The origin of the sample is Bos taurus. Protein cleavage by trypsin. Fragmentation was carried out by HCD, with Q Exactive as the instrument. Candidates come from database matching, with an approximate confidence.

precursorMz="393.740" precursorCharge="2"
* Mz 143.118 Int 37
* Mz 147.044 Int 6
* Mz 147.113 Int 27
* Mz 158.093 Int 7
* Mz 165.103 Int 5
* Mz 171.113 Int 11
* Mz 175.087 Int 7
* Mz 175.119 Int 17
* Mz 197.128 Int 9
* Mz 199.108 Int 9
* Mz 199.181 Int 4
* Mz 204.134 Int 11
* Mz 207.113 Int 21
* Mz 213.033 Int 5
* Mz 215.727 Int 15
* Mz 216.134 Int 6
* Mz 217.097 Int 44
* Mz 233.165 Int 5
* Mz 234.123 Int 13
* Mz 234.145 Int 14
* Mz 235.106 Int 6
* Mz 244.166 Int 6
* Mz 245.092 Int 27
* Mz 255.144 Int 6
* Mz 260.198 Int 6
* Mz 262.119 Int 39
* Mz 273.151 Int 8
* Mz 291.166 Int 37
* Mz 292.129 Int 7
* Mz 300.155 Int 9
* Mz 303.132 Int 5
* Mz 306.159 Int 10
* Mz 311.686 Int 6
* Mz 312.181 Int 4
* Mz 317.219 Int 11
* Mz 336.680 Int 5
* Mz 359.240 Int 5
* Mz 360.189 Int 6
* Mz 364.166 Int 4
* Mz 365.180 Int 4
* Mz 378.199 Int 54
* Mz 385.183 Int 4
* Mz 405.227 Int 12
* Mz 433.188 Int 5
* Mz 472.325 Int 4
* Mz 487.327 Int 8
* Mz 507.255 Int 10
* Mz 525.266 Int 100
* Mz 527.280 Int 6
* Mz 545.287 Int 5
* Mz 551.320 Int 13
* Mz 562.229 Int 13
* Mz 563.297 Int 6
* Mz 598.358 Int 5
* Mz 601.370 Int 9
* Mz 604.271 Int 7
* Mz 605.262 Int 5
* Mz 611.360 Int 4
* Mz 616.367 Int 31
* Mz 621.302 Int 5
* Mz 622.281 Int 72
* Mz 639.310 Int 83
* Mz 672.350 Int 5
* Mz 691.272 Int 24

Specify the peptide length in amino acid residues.
The peptide is 8 residues long.

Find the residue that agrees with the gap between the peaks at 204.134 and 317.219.
The interval measures 113.085 and matches leucine or isoleucine (L/I), residue mass 113.084.

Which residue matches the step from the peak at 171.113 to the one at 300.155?
The separation is 129.042, consistent with glutamate (E) at residue mass 129.043.

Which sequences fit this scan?
AVEAVLGK
Confidence in the match: 98%

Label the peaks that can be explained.
y1+	147.113
y2+	204.134
y3+	317.219
y5+	487.327
y5++	244.166
y6+	616.367
b2+	171.113
b3+	300.155
y6-H2O+	598.358
a2+	143.118
Probably co-isolated: FNFSGSK/2 at m/z 393.69, with y2+ 234.145, b2+ 262.119, y3+ 291.166, y4+ 378.199, y5+ 525.266, y6+ 639.310